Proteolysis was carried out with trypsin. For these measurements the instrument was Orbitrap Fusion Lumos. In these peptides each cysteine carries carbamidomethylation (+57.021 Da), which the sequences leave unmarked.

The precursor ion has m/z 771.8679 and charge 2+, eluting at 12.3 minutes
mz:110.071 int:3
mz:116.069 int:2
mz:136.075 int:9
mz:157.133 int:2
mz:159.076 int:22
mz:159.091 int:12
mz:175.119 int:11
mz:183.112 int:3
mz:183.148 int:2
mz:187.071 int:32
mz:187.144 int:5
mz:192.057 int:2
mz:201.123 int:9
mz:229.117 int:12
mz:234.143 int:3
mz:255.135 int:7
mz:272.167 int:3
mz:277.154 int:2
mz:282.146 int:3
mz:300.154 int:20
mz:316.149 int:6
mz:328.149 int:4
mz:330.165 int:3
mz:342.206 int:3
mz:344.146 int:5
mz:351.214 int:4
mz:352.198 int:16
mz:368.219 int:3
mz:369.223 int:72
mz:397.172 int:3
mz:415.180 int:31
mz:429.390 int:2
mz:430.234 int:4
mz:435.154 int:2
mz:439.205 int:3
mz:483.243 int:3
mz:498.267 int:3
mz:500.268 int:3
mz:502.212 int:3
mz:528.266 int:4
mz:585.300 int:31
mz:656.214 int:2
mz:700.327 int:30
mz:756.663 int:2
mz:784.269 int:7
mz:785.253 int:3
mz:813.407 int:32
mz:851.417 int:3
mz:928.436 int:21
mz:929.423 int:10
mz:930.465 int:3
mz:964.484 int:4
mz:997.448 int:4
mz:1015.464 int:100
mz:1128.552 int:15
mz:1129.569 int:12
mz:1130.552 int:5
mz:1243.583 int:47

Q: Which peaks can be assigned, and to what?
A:
1015.464  y9
369.223  y3
1243.583  y11
187.071  b2
813.407  y7
585.300  y5
415.180  b4
700.327  y6
159.076  a2
928.436  y8
300.154  b3
352.198  y3-NH3
1128.552  y10
229.117  internal LD
175.119  y1
201.123  internal LS
316.149  internal DLS
344.146  internal DID
997.448  y9-H2O
528.266  b5
351.214  y3-H2O
183.112  internal LS-H2O
498.267  y4
272.167  y2
282.146  b3-H2O
397.172  b4-H2O
500.268  a5

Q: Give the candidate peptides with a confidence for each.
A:
1) DALDLSDIDSEPPR - 99%

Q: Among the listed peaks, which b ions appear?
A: b2, b3, b4 and b5.

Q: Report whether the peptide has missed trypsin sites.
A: Missed sites: 0.